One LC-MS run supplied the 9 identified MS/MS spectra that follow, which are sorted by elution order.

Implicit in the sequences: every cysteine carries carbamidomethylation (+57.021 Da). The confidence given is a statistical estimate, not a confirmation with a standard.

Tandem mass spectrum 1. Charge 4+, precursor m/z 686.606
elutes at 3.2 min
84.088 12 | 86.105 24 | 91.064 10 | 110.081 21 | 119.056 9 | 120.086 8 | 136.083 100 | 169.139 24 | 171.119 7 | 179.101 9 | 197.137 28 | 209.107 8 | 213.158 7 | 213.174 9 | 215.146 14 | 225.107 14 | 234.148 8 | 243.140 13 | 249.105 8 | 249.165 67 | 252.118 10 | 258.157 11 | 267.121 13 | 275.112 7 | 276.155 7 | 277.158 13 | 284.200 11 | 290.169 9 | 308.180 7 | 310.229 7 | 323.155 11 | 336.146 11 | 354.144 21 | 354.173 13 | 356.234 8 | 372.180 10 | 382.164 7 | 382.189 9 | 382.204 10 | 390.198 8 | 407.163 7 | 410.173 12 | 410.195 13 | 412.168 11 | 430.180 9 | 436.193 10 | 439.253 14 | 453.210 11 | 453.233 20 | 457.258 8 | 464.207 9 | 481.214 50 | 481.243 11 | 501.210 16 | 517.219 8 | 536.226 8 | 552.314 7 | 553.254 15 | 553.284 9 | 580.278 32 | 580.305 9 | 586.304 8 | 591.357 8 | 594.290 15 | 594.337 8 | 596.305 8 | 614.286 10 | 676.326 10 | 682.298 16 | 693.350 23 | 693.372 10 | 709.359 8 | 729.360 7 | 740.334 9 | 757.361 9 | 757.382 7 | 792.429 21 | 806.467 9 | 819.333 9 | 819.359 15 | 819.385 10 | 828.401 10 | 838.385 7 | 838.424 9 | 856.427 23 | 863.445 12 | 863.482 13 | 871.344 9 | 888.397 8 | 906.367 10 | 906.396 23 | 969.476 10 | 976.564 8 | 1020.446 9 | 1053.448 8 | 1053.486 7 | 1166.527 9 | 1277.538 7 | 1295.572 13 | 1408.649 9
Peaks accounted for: [(249.165, "a2"), (276.155, "y2"), (277.158, "b2"), (284.200, "int(AVL)"), (354.144, "int(SHE)"), (372.180, "y3-H2O"), (390.198, "y3"), (410.173, "int(SANH)"), (410.195, "y6 2+"), (439.253, "int(PVLE)"), (501.210, "int(FSHE)"), (536.226, "y4-NH3"), (553.254, "y4"), (682.298, "y5"), (729.360, "a7"), (740.334, "b7-NH3"), (757.361, "b7"), (819.359, "y6"), (838.424, "y14 2+"), (856.427, "b8"), (888.397, "y7-H2O"), (906.396, "y7"), (1053.448, "y8"), (1166.527, "y9"), (1277.538, "y10-H2O"), (1295.572, "y10"), (1408.649, "y11")]
Top hit: YISANHAVLVAPVLELFSHEYNEK, probability 99%

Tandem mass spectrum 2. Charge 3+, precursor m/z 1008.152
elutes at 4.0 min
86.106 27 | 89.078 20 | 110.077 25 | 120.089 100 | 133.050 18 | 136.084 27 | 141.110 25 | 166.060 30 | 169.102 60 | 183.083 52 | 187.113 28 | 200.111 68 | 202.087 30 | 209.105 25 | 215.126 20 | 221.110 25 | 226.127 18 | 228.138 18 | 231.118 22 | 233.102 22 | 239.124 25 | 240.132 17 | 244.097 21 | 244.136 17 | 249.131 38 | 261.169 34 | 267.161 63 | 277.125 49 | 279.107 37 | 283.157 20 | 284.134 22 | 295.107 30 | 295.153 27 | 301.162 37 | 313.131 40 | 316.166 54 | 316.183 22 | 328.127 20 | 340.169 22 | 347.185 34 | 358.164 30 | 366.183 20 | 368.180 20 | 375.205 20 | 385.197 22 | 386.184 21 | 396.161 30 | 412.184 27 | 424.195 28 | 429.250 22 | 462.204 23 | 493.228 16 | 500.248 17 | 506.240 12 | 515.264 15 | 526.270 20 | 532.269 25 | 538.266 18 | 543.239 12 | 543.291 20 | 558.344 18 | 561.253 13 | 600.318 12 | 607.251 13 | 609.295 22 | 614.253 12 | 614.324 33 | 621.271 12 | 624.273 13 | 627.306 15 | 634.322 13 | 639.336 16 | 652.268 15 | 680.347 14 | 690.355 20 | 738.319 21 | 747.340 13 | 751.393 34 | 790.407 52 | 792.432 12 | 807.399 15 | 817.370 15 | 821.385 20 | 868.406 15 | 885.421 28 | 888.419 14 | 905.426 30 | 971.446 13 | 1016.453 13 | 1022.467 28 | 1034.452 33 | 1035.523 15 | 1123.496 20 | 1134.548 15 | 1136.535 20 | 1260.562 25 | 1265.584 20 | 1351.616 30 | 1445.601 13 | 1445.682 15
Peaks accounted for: [(183.083, "b2-NH3"), (200.111, "b2"), (244.136, "y2-NH3"), (358.164, "y3-NH3"), (375.205, "y3"), (609.295, "y5"), (738.319, "y6"), (868.406, "y7-NH3"), (885.421, "y7"), (905.426, "b8-H2O"), (1022.467, "y8"), (1123.496, "y9"), (1134.548, "b20-NH3 2+"), (1260.562, "y10"), (1445.682, "y12")]
Top hit: AQFFENSVLLPAFINAHTHFEFSNNK, probability 90%

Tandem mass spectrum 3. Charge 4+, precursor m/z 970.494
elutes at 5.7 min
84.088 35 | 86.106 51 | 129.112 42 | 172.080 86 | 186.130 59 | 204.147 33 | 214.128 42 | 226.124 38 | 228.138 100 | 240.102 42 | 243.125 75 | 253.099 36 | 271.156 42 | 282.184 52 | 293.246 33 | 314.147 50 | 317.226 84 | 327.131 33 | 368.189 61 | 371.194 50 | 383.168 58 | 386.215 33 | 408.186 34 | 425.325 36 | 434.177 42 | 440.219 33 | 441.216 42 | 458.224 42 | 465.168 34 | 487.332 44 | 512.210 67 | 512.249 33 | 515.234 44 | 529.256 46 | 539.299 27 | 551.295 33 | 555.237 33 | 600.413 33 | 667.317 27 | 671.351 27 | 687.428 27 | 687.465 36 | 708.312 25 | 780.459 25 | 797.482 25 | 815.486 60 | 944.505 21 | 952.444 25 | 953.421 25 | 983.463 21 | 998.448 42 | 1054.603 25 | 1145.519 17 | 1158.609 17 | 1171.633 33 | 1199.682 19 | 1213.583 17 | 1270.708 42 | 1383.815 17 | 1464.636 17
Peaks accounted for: [(317.226, "y3"), (487.332, "y5"), (600.413, "y6"), (667.317, "b12 2+"), (687.428, "y7"), (797.482, "y8-H2O"), (815.486, "y8"), (944.505, "y9"), (1171.633, "y11"), (1270.708, "y12"), (1383.815, "y13")]
Top hit: TLLSESM[Oxidation]KNNAQPSQQNGQSHQALVNLEQSLGILGK, probability 90%

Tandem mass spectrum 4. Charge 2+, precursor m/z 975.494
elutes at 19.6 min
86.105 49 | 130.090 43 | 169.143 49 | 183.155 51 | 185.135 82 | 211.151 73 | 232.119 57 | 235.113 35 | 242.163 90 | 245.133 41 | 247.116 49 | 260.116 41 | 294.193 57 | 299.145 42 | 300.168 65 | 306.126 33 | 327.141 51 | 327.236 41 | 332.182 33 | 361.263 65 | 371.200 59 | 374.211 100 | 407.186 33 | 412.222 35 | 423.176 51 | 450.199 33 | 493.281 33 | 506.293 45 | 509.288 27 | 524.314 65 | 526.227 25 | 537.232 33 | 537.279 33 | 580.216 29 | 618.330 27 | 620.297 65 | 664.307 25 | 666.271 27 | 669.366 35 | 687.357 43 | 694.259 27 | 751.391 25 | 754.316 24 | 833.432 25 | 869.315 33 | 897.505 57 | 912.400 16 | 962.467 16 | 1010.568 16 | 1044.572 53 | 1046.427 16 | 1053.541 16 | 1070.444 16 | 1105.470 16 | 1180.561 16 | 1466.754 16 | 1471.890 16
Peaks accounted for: [(130.090, "y1-NH3"), (185.135, "b2"), (374.211, "int(PLY)"), (407.186, "int(CVF)"), (423.176, "int(YCV)"), (506.293, "y4-H2O"), (524.314, "y4"), (537.279, "int(PLYY)"), (669.366, "y5-H2O"), (687.357, "y5"), (897.505, "y7"), (1044.572, "y8"), (1053.541, "b9"), (1466.754, "y11")]
Top hit: ALGIEYCVFPLYYTIK, probability 90%

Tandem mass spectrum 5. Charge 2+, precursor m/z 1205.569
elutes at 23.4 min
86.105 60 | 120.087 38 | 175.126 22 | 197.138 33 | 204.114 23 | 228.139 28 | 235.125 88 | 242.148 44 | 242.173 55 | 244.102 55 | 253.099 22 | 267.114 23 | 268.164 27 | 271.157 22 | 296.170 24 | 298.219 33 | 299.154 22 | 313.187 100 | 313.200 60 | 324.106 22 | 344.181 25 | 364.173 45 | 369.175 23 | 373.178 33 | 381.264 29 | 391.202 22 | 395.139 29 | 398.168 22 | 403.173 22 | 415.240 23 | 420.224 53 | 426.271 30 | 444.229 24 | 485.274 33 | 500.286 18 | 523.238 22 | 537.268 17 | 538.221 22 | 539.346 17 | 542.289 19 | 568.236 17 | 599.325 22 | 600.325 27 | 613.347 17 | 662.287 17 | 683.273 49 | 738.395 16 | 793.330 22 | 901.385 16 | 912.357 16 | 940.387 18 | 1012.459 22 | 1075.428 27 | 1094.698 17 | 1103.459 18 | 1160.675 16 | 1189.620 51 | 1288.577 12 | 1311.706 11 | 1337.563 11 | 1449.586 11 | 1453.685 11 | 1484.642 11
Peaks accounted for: [(242.148, "b2"), (296.170, "b3-NH3"), (313.187, "b3"), (420.224, "y3"), (426.271, "b4"), (539.346, "b5"), (1012.459, "y8"), (1288.577, "y10")]
Top hit: IQAILMAFPHEFGDWAYCIK, probability 90%

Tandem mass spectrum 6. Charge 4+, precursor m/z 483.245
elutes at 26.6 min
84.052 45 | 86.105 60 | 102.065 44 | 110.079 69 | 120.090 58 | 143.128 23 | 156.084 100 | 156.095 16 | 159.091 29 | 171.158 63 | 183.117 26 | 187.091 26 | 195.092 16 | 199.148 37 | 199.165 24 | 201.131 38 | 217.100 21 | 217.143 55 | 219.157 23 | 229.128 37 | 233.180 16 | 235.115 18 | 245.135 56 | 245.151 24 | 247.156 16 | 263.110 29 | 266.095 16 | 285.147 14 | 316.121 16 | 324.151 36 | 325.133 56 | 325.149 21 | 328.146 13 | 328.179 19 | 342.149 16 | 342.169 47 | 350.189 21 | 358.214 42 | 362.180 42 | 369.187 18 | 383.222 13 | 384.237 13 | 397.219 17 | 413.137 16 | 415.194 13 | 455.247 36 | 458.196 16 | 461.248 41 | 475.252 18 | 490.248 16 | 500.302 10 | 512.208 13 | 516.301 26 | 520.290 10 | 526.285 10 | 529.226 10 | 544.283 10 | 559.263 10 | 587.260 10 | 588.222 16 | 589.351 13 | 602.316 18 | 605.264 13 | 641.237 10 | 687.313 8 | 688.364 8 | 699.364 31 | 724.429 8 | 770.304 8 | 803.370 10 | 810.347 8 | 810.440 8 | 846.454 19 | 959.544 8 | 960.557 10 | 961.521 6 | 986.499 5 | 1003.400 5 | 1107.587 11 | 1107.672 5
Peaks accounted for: [(156.084, "y1"), (159.091, "imm W"), (199.148, "b2"), (324.151, "y2-H2O"), (342.149, "y2"), (350.189, "y5 2+"), (455.247, "y3"), (461.248, "b4"), (602.316, "y4"), (688.364, "b6"), (699.364, "y5")]
Top hit: VVFDLNDAEVEPFLWH, probability 90%

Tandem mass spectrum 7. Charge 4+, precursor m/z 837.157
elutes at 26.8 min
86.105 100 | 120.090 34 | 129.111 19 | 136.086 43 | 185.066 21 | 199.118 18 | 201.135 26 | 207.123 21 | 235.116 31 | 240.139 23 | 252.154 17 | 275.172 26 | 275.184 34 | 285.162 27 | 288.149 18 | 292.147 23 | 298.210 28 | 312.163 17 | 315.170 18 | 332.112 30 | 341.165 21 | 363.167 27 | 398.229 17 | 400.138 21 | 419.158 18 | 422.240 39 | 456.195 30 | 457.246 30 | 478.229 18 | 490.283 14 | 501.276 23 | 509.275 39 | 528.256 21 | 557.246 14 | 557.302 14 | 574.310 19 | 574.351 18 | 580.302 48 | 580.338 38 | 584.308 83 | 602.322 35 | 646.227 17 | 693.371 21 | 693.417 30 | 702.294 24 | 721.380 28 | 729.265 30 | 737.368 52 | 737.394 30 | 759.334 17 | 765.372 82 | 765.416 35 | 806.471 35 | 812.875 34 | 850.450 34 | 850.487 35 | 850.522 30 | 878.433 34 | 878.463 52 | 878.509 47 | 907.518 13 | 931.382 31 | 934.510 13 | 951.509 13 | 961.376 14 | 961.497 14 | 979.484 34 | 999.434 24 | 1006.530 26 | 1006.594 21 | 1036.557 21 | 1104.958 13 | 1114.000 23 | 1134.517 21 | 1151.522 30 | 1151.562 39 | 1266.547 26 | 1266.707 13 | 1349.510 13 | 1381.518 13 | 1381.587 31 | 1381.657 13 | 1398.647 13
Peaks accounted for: [(129.111, "a1"), (275.172, "y3"), (298.210, "int(ALI)"), (332.112, "int(TDD)"), (363.167, "int(ASFG)"), (422.240, "y4"), (490.283, "b9 2+"), (501.276, "b5"), (509.275, "y5"), (580.302, "y6"), (584.308, "b6-H2O"), (602.322, "b6"), (693.371, "y7"), (737.394, "a7"), (765.372, "b7"), (806.471, "y8"), (812.875, "b15 2+"), (878.463, "b8"), (951.509, "a9"), (961.497, "b9-H2O"), (979.484, "b9"), (1006.530, "y10"), (1036.557, "b10"), (1104.958, "b21-H2O 2+"), (1114.000, "b21 2+"), (1134.517, "b11-NH3"), (1151.562, "b11"), (1266.547, "b12"), (1381.657, "b13")]
Top hit: RVSSATYITGDDDKDLASTDDIEALIASFGAK, probability 99%

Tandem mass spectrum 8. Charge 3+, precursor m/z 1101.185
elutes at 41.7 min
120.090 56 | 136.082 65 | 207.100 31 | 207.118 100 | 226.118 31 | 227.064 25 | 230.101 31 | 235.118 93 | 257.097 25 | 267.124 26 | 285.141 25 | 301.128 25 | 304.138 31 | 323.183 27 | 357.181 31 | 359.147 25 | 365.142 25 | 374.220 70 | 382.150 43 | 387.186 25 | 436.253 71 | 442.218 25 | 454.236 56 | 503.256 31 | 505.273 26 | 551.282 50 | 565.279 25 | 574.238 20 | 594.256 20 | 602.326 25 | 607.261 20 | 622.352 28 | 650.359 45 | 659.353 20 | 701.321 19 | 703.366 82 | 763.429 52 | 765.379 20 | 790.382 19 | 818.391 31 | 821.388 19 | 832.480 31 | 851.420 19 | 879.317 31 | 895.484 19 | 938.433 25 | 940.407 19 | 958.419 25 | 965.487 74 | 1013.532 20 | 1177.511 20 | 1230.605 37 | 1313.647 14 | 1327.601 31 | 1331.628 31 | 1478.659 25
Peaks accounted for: [(207.118, "a2"), (357.181, "y4-NH3"), (365.142, "int(SYGG)"), (374.220, "y4"), (436.253, "int(PPQL)"), (454.236, "int(PQLD)"), (503.256, "y5"), (551.282, "int(PPQLD)"), (602.326, "y6"), (607.261, "y11-NH3 2+"), (650.359, "int(PPQLDV)"), (703.366, "y7"), (818.391, "y8"), (821.388, "y14 2+"), (965.487, "y9"), (1230.605, "y11"), (1313.647, "y12-H2O"), (1331.628, "y12"), (1478.659, "y13")]
Top hit: SFVPPQLDVLSYGGAEYFTQHFDTVEAGAR, probability 90%

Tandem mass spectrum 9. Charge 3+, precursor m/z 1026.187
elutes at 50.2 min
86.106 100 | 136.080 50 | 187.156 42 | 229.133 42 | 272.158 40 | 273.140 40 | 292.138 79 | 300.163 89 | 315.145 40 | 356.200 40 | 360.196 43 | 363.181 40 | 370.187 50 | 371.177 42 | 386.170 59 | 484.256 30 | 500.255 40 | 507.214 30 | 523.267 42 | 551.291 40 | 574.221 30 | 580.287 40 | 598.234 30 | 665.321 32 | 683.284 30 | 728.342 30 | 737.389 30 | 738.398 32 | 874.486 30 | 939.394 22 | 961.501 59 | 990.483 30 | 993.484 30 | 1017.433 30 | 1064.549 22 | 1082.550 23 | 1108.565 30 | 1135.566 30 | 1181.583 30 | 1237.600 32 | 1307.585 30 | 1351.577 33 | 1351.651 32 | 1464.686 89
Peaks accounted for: [(136.080, "imm Y"), (272.158, "a3"), (300.163, "b3"), (356.200, "int(INQ)"), (360.196, "y3"), (371.177, "int(NQQ)"), (484.256, "int(INQQ)"), (523.267, "y4"), (737.389, "y6"), (874.486, "y7"), (961.501, "y8"), (1108.565, "y9"), (1135.566, "y19-NH3 2+"), (1237.600, "y10"), (1351.651, "y11"), (1464.686, "y12")]
Top hit: ADIAGAYQIINQQLLLNEFSHLTYANR, probability 90%

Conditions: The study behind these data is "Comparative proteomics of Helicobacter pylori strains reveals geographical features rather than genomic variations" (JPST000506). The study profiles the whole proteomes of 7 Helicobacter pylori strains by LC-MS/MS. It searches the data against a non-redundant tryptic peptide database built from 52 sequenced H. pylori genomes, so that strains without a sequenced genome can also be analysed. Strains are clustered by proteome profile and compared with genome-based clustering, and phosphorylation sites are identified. Experimental condition: organism: Helicobacter pylori. The protease here was trypsin.